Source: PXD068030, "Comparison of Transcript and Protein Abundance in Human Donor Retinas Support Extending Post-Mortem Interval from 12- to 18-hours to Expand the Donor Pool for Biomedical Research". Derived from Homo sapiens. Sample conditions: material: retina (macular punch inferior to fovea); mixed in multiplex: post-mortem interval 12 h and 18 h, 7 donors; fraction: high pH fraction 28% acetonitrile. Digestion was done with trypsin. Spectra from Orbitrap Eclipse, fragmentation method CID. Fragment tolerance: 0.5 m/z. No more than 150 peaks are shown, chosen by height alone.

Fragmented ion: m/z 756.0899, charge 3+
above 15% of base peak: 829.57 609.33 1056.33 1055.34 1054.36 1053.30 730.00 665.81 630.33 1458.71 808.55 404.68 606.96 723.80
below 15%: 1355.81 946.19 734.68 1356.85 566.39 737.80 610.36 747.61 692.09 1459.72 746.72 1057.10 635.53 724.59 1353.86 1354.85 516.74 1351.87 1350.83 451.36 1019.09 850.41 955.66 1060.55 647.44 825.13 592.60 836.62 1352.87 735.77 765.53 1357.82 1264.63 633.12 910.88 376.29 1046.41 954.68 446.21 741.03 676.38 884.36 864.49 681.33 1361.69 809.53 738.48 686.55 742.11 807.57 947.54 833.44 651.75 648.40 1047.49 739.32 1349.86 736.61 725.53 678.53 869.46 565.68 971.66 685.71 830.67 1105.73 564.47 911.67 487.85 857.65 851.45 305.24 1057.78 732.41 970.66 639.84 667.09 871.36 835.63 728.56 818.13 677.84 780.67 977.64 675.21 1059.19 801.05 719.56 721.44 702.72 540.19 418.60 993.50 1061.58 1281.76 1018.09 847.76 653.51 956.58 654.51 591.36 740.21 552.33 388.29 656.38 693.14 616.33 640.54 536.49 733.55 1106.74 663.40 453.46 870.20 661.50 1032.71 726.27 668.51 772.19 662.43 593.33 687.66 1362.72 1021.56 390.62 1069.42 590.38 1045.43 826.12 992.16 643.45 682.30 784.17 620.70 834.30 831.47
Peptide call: (tmtpro)-AK(tmtpro)PPPLGLC(cam)DYPSSR (very strong)
Calculated monoisotopic mass: 2265.2437 Da
Mass error: +1.9 ppm
Bond coverage: 9 of 14
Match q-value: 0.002
Protein's organism: Homo sapiens
Specificity: one end was not made by the enzyme
Annotation:
b(10)^2+ 829.57
y(5) 609.33
y(9) 1054.36
y(13)^2+ 730.00
y(13) 1458.71
b(2) 808.55
b(2)^2+ 404.68
b(6)^2+ 606.96
y(14)^2+ 946.19
y(5) isotope 610.36
b(8)^2+ 692.09
y(13) isotope 1459.72
b(7)^2+ 635.53
y(11) 1264.63
b(1) 376.29
y(4) 446.21
y(7) 884.36
y(12) 1361.69
b(2) isotope 809.53
y(12) isotope 1362.72